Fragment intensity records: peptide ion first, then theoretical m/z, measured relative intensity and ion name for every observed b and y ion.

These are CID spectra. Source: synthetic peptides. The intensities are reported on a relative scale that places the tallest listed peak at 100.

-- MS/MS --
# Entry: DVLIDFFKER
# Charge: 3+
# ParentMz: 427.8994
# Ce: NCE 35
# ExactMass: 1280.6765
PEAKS
215.103,12 b2
328.187,2 b3
421.214,2 y6 2+
477.756,17 y7 2+
534.298,100 y8 2+

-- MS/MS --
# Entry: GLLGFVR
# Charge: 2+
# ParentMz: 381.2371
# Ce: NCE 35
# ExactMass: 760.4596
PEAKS
171.113,32 b2
175.119,2 y1
239.642,14 y4 2+
274.187,6 y2
284.197,39 b3
296.184,46 y5 2+
341.218,10 b4
352.726,4 y6 2+
421.256,14 y3
478.277,87 y4
488.287,6 b5
587.355,4 b6
591.361,100 y5

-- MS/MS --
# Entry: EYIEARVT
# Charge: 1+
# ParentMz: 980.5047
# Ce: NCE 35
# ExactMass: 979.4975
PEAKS
293.113,2 b2
375.235,2 y3
406.197,3 b3
446.272,64 y4
535.240,4 b4
575.315,2 y5
606.277,4 b5
688.399,6 y6
762.378,100 b6
851.462,69 y7
861.446,63 b7

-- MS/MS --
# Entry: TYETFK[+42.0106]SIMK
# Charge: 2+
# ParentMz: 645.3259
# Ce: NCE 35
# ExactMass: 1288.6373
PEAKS
265.118,30 b2
278.153,8 y2
391.237,7 y3
394.161,15 b3
450.211,1 b7 2+
478.269,40 y4
495.209,16 b4
513.270,8 y8 2+
594.802,6 y9 2+
795.443,33 y6
812.383,15 b6
896.491,59 y7
899.415,3 b7
1012.499,5 b8
1025.534,100 y8
1143.539,10 b9

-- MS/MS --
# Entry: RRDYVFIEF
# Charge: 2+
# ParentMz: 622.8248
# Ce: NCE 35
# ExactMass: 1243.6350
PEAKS
295.129,7 y2
313.210,8 b2
345.688,2 b5 2+
408.213,2 y3
419.222,22 b6 2+
428.236,9 b3
475.764,21 b7 2+
540.285,100 b8 2+
544.774,9 y8 2+
555.281,1 y4
591.300,16 b4
690.368,3 b5
817.413,2 y6
837.437,5 b6
932.440,7 y7
950.521,7 b7
1079.563,3 b8

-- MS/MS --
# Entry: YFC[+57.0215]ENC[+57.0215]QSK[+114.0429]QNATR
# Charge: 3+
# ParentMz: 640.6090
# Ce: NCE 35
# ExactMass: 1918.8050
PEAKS
276.167,4 y2
311.139,11 b2
347.204,3 y3
416.225,3 y6 2+
459.741,5 y7 2+
461.247,10 y4
471.170,9 b3
523.771,2 y8 2+
589.305,14 y5
600.212,3 b4
603.786,5 y9 2+
660.807,14 y10 2+
666.261,2 b9 2+
714.255,2 b5
725.329,23 y11 2+
730.290,3 b10 2+
787.312,4 b11 2+
805.344,100 y12 2+
822.830,1 b12 2+
831.443,2 y6
873.354,1 b13 2+
874.286,1 b6
878.878,16 y13 2+
918.475,3 y7
1002.344,1 b7